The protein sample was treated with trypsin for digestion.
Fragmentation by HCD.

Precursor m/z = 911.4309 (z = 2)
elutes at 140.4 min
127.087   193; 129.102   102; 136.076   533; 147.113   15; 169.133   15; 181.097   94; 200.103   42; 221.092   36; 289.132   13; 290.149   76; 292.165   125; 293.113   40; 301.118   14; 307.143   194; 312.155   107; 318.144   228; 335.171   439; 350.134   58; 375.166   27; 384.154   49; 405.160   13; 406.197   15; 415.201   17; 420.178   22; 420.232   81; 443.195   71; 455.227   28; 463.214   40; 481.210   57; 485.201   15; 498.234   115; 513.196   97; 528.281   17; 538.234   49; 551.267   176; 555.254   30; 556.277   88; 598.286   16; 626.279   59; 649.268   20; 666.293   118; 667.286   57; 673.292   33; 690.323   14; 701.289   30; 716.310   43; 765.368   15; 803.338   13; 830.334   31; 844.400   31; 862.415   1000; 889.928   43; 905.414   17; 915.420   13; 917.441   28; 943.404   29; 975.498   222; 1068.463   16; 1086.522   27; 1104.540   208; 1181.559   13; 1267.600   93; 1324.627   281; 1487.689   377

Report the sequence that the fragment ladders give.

Precursor: m/z 911.4309; charge: 2+; neutral mass: 1820.847 Da.

y ladder from the C-terminus, baseline water + proton = 19.018:
y1 147.113: +128.095 = K
y2 307.143: +160.030 = C(+57.02)
y4 551.267: +244.124 = perhaps F + P, or L/I + M (order unknown)
y5 666.293: +115.026 = D
y6 765.368: +99.075 = V
y7 862.415: +97.047 = P
y8 975.498: +113.083 = L/I
y9 1104.540: +129.042 = E
y10 1267.600: +163.060 = Y
y11 1324.627: +57.027 = G
y12 1487.689: +163.062 = Y
Beyond the last y ion, up to the whole peptide (MH+): 334.17 = a gap (residues unknown)

Here is the b series, read from the N-terminus and starting from a proton (1.007):
b? 335.171: +334.164 = a gap (residues unknown)
b? 498.234: +163.063 = Y
b? 555.254: +57.020 = G

From these steps alone: <gap 334.164>YGYELPVD<gap 244.124>C(+57.02)K. Leu and Ile weigh the same, so both are written L.

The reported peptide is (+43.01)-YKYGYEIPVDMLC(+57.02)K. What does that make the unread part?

(+43.01)-YK accounts for the 334.164 gap (calc. 334.164).
ML accounts for the 244.124 gap (calc. 244.125).
Total: 1820.848 Da calculated, 1820.847 Da from the precursor.

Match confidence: very likely, 95%
Matched peaks:
y7	862.415
imm Y	136.076
b2	335.171
y12	1487.689
y11	1324.627
b2-NH3	318.144
y8	975.498
y9	1104.540
y2	307.143
y4	551.267
internal KY	292.165
y5	666.293
b3	498.234
internal PVD	312.155
y1-H2O	129.102
internal YGYE	513.196
y10	1267.600
internal PVDML	556.277
internal PVDM	443.195
internal GYE	350.134
b3-NH3	481.210
b4-NH3	538.234
internal YGY	384.154
internal PVDMLC(+57.02)	716.310
internal GYEI	463.214
internal YE	293.113
internal YG	221.092
b6-NH3	830.334
y7-H2O	844.400
b5-NH3	701.289
b4	555.254
y9-H2O	1086.522
y5-NH3	649.268
y6	765.368
y1	147.113
internal YEI	406.197
y2-H2O	289.132
internal MLC(+57.02)	405.160